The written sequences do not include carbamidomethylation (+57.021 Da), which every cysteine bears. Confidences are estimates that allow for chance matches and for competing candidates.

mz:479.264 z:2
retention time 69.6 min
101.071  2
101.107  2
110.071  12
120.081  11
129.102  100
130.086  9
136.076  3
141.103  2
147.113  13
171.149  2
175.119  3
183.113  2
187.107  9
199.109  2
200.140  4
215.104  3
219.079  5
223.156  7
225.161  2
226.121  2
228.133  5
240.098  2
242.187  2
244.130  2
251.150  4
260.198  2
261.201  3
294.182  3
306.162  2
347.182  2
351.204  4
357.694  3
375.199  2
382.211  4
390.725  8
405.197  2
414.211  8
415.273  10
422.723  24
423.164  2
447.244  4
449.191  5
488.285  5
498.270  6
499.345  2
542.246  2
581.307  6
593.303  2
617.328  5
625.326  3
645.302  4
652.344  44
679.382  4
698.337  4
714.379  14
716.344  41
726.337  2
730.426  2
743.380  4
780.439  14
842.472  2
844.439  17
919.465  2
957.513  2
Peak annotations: 101.107 -> K immonium, 120.081 -> F immonium, 129.102 -> y1-H2O, 130.086 -> y1-NH3, 147.113 -> y1, 225.161 -> b2-NH3, 242.187 -> b2, 294.182 -> y2, 351.204 -> y3, 390.725 -> y7-CH4SO++, 414.211 -> y7-NH3++, 422.723 -> y7++, 498.270 -> y4, 581.307 -> y5-CH4SO, 645.302 -> y5, 652.344 -> y6-CH4SO, 716.344 -> y6, 780.439 -> y7-CH4SO, 844.439 -> y7
Best candidate: IKAM[Oxidation]FGFK (99%)
Mods: oxidation on M4
Formula: C46H72N10O10S
Theoretical neutral mass: 956.5154 Da
Explained intensity: 66%
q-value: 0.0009
Observed mass: 956.513 Da
Stretches of unproven order: none

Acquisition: Species sampled: Saccharomyces cerevisiae. The study asks how assembly of respiratory complex IV and ATP synthase (complex V) is coordinated in yeast mitochondria, identifying the protein Mra1 as a brake on complex IV assembly. Mitochondria from wild-type and knockout yeast were analysed by complexome profiling (blue-native gel slices) and by differential label-free proteomics of triplicate mitochondrial preparations. Recorded for this sample: material: mitochondria. Digested with trypsin. Acquisition was done on Orbitrap Exploris 480.